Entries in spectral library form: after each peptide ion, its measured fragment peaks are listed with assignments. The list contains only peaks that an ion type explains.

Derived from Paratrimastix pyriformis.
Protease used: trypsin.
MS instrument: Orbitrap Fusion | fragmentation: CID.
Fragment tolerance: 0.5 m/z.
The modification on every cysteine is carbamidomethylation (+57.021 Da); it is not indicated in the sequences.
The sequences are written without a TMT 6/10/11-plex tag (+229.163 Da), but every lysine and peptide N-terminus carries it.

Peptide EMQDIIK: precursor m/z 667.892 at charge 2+
331.22[0.066](a1) 359.32[0.188](b1 or y4++) 376.29[0.624](y1) 462.28[0.041](a2)
489.41[0.241](y2) 490.24[0.113](b2) 601.33[0.063](b3-NH3) 602.50[1.000](y3)
618.33[0.169](b3) 659.15[0.314](precursor-H2O++) 699.43[0.046](y4-H2O) 717.49[0.245](y4)
733.29[0.924](b4) 734.31[0.034](b4 iso1) 845.49[0.164](y5) 846.45[0.297](b5)
959.51[0.296](b6) 976.51[0.261](y6) 977.70[0.111](y6 iso1)
Probability correct: 99%

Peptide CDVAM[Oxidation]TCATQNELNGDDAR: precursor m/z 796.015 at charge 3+
246.19[0.111](y2) 361.22[0.096](y3) 411.85[0.135](b5++) 533.27[0.501](y5)
534.25[0.114](y5 iso1) 604.30[0.167](b3) 605.40[0.083](b3 iso1) 619.52[0.228](b9-H2O++)
628.56[0.322](b9++) 630.18[0.075](y6-NH3) 647.29[0.500](y6) 648.28[0.158](y6 iso1)
675.35[0.281](b4) 676.43[0.079](b4 iso1) 683.48[0.154](b10-H2O++) 692.45[0.083](b10++)
732.43[0.069](y13++) 743.29[0.079](y7-NH3) 749.62[0.258](b11++) 760.34[0.342](y7)
761.40[0.163](y7 iso1) 783.04[0.066](y14++) 814.20[1.000](b12++) 822.33[0.223](b5)
823.42[0.132](b5 iso1) 861.63[0.119](b13-H2O++) 889.49[0.179](y8) 890.55[0.079](y8 iso1)
918.89[0.152](b14-H2O++ or b14-NH3++) 923.55[0.163](b6) 924.64[0.080](b6 iso1) 927.38[0.066](b14++)
986.43[0.098](y9-NH3) 987.46[0.076](y9-NH3 iso1) 1003.49[0.293](y9) 1083.50[0.108](b7)
1084.66[0.089](b7 iso1) 1131.64[0.073](y10) 1154.59[0.235](b8) 1155.76[0.161](b8 iso1)
1232.63[0.095](y11) 1255.70[0.085](b9) 1256.78[0.073](b9 iso1)
Probability correct: 99%

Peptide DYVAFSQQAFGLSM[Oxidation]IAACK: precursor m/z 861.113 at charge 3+
376.30[0.421](y1) 536.24[0.473](y2) 607.36[0.882](y3 or b3) 620.30[0.504](b9++)
678.27[1.000](y4 or b4) 694.19[0.165](b10++) 722.48[0.329](b11++) 791.28[0.264](y5)
825.57[0.412](b5) 938.57[0.153](y6) 988.46[0.557](y16++ or b16++) 1023.61[0.330](b17++)
1025.74[0.211](y7) 1026.75[0.139](y7 iso1) 1168.74[0.204](b8)
Probability correct: 99%